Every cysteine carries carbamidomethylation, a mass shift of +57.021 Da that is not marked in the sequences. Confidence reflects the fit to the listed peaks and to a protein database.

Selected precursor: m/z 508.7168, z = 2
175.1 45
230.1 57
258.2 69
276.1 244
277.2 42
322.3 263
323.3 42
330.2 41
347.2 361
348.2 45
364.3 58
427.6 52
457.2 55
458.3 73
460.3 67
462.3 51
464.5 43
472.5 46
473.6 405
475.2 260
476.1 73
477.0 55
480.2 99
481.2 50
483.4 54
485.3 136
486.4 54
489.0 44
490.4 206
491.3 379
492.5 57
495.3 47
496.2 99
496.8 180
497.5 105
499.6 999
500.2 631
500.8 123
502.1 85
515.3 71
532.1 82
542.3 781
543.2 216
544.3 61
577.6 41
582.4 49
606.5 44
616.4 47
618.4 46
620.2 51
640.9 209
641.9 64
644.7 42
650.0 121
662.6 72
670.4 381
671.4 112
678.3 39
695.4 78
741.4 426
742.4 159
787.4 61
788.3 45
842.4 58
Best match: CDAQGYFR 0.99
Calculated monoisotopic mass: 1015.4182 Da | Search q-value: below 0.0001 | Observed mass: 1015.419 Da | Stretches of unproven order: C1-D2
Annotated peaks:
175.1 45 y1
230.1 57 n/a
258.2 69 n/a
276.1 244 b2
277.2 42 n/a
322.3 263 y2
323.3 42 n/a
330.2 41 n/a
347.2 361 b3
348.2 45 n/a
364.3 58 n/a
427.6 52 n/a
457.2 55 b4-H2O
458.3 73 n/a
460.3 67 n/a
462.3 51 n/a
464.5 43 n/a
472.5 46 n/a
473.6 405 n/a
475.2 260 b4
476.1 73 b4 M+1
477.0 55 n/a
480.2 99 n/a
481.2 50 n/a
483.4 54 n/a
485.3 136 y3
486.4 54 y3 M+1
489.0 44 n/a
490.4 206 n/a
491.3 379 n/a
492.5 57 n/a
495.3 47 n/a
496.2 99 n/a
496.8 180 n/a
497.5 105 n/a
499.6 999 prec-H2O 2+
500.2 631 n/a
500.8 123 n/a
502.1 85 n/a
515.3 71 b5-NH3
532.1 82 b5
542.3 781 y4
543.2 216 y4 M+1
544.3 61 n/a
577.6 41 n/a
582.4 49 n/a
606.5 44 n/a
616.4 47 n/a
618.4 46 n/a
620.2 51 n/a
640.9 209 n/a
641.9 64 n/a
644.7 42 n/a
650.0 121 n/a
662.6 72 n/a
670.4 381 y5
671.4 112 y5 M+1
678.3 39 b6-NH3
695.4 78 n/a
741.4 426 y6
742.4 159 y6 M+1
787.4 61 n/a
788.3 45 n/a
842.4 58 b7

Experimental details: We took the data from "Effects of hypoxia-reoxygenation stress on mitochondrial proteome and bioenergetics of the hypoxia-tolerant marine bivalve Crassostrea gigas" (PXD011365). This one is from Magallana gigas. Sample details: material: gill mitochondria; extract: phosphoprotein-enriched mitochondrial proteins. Proteins were digested with trypsin. Expect fragment mass errors of up to 0.5 m/z.